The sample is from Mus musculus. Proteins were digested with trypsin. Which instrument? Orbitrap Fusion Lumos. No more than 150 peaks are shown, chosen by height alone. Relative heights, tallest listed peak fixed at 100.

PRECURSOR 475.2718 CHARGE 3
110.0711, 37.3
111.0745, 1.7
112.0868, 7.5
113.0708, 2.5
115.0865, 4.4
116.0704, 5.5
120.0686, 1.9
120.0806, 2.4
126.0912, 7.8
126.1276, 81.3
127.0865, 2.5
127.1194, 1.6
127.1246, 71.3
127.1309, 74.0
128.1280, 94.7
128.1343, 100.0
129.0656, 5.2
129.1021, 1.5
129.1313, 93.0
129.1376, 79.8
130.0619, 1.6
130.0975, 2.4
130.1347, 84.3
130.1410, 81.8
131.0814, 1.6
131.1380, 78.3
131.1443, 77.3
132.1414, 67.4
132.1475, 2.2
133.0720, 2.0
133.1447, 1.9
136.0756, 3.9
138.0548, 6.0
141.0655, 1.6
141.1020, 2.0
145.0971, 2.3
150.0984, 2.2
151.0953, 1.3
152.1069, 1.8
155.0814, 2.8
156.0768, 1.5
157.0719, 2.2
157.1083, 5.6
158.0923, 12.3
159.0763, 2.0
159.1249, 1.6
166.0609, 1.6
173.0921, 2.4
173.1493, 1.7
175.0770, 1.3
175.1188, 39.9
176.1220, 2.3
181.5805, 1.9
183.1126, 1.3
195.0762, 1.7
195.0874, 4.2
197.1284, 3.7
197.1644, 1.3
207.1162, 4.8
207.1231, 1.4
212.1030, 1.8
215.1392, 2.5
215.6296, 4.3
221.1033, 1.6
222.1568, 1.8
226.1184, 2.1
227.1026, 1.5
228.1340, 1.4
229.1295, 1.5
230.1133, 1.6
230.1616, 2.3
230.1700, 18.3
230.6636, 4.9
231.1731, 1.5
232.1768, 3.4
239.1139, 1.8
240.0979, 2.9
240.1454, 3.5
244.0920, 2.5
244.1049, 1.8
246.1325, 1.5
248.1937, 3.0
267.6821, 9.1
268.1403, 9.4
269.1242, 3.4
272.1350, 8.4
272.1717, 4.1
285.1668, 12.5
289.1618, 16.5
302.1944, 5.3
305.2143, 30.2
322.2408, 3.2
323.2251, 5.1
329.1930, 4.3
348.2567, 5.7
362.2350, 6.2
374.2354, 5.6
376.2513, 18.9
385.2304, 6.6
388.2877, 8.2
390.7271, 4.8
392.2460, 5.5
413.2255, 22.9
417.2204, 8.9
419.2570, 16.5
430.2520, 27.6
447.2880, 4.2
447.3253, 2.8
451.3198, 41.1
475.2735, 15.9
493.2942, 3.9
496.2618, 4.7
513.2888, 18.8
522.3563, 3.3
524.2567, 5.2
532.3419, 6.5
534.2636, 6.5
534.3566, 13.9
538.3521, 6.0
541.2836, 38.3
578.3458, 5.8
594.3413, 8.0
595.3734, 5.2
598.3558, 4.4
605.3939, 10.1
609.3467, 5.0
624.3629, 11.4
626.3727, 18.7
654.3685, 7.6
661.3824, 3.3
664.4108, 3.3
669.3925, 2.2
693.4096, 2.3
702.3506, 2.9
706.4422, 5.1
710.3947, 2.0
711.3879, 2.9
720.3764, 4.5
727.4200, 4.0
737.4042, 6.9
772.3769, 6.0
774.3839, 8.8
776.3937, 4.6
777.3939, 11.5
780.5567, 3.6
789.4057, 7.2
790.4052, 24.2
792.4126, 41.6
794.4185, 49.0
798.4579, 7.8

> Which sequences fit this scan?
1) RQQQLTAM(ox)K(tmtpro) 99%

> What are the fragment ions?
112.0868 Imm-R-17
126.1276 reporter ion
127.1194 reporter ion
127.1246 reporter ion
127.1309 reporter ion
128.1280 reporter ion
128.1343 reporter ion
129.1313 reporter ion
129.1376 reporter ion
130.1347 reporter ion
130.1410 reporter ion
131.1380 reporter ion
131.1443 reporter ion
132.1414 reporter ion
132.1475 reporter ion
133.1447 reporter ion
207.1162 b3^2
268.1403 b2-17
285.1668 b2
305.2143 intact tag
385.2304 a3
413.2255 b3
451.3198 y1
475.2735 p^3
513.2888 a4
524.2567 b4-17
534.3566 y2-64
541.2836 b4
598.3558 y2
605.3939 y3-64
626.3727 a5
654.3685 b5
669.3925 y3
706.4422 y4-64
737.4042 b6-18

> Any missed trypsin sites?
Missed cleavage count: 1; located after R1.

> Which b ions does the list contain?
b2, b3, b4 and b5.